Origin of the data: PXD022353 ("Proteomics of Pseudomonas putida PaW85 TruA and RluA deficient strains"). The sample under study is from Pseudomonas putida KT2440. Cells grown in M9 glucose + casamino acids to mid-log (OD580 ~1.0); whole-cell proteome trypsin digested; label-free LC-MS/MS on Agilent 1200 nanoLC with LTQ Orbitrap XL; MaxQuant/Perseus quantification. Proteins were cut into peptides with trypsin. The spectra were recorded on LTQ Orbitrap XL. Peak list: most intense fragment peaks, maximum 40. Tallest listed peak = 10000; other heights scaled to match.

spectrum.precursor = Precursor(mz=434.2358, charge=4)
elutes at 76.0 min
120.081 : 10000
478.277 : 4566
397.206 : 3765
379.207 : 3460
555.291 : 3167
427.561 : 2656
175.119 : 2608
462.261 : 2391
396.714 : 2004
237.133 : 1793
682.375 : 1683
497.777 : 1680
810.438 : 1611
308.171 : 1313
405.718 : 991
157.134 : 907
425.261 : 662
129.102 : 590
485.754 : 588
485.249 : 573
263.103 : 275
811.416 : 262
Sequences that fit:
#1 VHAAVFDAIQNQHKR: confident
Modifications: none
Chemical formula: C76H120N26O21
Calculated mass: 1732.9121 Da
Precursor error: +1.1 ppm
Matched intensity: 83%
Cleavages seen: 10 of 14
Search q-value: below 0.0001
Measured neutral mass: 1732.914 Da
Peak identities: {"imm. F": 120.081, "y1+": 175.119, "b2+": 237.133, "int(FD)": 263.103, "b3+": 308.171, "b4+": 379.207, "b8-H2O++": 397.206, "y6++": 405.718, "y7++": 462.261, "b5+": 478.277, "y8++": 497.777, "y9++": 555.291, "y5+": 682.375, "y6+": 810.438, "b8+": 811.416}